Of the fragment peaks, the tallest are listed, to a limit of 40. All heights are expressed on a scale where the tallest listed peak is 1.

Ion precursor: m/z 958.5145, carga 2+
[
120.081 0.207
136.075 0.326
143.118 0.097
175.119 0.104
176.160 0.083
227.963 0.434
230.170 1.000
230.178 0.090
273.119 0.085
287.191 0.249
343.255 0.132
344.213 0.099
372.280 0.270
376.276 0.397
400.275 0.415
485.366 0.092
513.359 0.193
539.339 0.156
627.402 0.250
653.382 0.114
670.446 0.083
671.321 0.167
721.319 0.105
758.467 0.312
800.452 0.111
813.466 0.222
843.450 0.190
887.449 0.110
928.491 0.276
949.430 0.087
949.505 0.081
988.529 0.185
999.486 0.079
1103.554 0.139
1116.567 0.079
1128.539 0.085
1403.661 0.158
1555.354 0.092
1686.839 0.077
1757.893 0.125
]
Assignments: whole tag at 230.17, b2 at 400.28, y1 at 376.28, Y immonium at 136.08, b7 at 928.49, a2 at 372.28, b4 at 627.40, b1 at 287.19, b6 at 813.47, F immonium at 120.08, b3 at 513.36, y6 at 988.53, y10 at 1403.66, y2 at 539.34, y7 at 1103.55, y3 at 653.38, y4 at 800.45, a3 at 485.37, p-H2O 2+ at 949.51, b9 at 1116.57
Rank 1: [TMT6plex]-GIINADDSTFNYK[TMT6plex]
Reliability: 99%
Close rivals: -
Monoisotopic mass: 1915.0093 Da; Mass error: +2.7 ppm; Matched intensity: 65%; Backbone bonds with an ion: 10 of 12; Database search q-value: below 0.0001; Protein match: Short stop, isoform H (shot, A1Z9J3); Precursor neutral mass: 1915.014 Da; Order not fixed by the main ion series: A5-D6, S8-T9

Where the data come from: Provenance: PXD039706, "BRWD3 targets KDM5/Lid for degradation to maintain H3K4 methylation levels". The specimen is from Drosophila melanogaster. Sample details: material: embryos; time: 18-24 h after egg laying; extract: anti-HA immunoprecipitation; mixed conditions: BRWD3-HA IP and Oregon-R control IP, 3 replicates each. Proteins were proteolysed with trypsin. The mass spectrometer used was Orbitrap Fusion, with HCD as the fragmentation method.